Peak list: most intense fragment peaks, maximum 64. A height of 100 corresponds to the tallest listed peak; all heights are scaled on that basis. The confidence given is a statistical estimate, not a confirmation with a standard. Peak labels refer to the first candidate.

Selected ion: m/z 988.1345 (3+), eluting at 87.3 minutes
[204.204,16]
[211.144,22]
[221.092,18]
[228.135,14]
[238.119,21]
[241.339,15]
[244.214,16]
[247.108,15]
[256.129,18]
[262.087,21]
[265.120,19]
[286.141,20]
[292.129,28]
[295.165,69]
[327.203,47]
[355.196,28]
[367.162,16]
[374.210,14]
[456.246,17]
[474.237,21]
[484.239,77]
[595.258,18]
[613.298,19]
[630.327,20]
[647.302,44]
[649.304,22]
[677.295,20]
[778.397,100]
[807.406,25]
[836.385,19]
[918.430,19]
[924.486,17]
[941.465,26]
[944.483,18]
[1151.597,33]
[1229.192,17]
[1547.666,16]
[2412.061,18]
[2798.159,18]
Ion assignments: 295.165 -> y2 +YL, 778.397 -> y7, 941.465 -> y8 +Y, 1151.597 -> y10 +PL, 221.092 -> b2 +GY, 595.258 -> b5 +INM(ox), 807.406 -> b7 +VI, 630.327 -> b6-64, 677.295 -> b6-17, 918.430 -> b8-18, 228.135 -> internal GVA, 238.119 -> internal PTG-18, 256.129 -> internal PTG, 286.141 -> internal GVE, 355.196 -> internal PTGV, 374.210 -> internal PLY, 474.237 -> internal INM(ox)V, 484.239 -> internal PTGVE, 647.302 -> internal PTGVEY
Putative IDs: {"GYINM(ox)VIEGNTC(cam)GVATDPLYPTGVEYL": "90%"}
Formula: C131H200N30O44S2
Share of listed intensity explained: 60%
Taxon: Entamoeba histolytica

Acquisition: The sample analysed here came from Entamoeba histolytica HM-1:IMSS. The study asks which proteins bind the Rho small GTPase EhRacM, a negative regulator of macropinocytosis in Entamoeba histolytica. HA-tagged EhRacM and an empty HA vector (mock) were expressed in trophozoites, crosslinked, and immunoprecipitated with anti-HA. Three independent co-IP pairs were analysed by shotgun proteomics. Sample conditions: strain: HM-1:IMSS; material: trophozoites; genotype: HA-EhRacM overexpression; treatment: DSP crosslinking; medium: BIS medium; extract: anti-HA co-immunoprecipitation eluate. Digested with trypsin. The experiment used Orbitrap Fusion Lumos as its mass spectrometer.